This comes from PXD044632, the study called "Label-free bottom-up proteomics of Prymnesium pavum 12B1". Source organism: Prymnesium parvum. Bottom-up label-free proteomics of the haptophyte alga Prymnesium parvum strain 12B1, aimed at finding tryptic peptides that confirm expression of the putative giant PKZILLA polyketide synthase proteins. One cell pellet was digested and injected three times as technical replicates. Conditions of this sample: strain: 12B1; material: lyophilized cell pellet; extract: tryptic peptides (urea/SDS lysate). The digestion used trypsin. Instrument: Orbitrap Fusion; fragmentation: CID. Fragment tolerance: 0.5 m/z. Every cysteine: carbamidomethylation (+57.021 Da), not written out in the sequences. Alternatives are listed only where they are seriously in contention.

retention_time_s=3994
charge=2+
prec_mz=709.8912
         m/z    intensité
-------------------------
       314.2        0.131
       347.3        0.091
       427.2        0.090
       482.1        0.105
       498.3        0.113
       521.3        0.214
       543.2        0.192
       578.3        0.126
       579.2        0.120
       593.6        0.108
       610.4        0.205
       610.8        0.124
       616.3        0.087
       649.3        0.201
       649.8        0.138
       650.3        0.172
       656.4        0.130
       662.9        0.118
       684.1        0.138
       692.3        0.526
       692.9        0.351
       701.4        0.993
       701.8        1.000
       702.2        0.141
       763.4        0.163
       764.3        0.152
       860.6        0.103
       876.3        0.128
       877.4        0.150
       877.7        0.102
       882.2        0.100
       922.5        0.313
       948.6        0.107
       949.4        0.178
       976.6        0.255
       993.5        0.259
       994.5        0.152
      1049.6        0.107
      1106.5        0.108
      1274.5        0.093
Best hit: ASTALVLNAGSSSLK (0.90)
Monoisotopic mass: 1417.7777 Da | Mass error: -6.9 ppm | Matched intensity: 28% | Cleavages seen: 6 of 14 | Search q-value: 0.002 | Source protein: Probable acetate kinase (AB1Y20_007935, A0AB34IU47) | Taxon: Prymnesium parvum | Measured neutral mass: 1417.768 Da | Order taken from the database: A1-V6, S13-K15
Assignments:
347.3,y3
521.3,y5
543.2,b6
578.3,y6
649.3,y7
656.4,b7
701.8,precursor-NH3^2+
763.4,y8
876.3,y9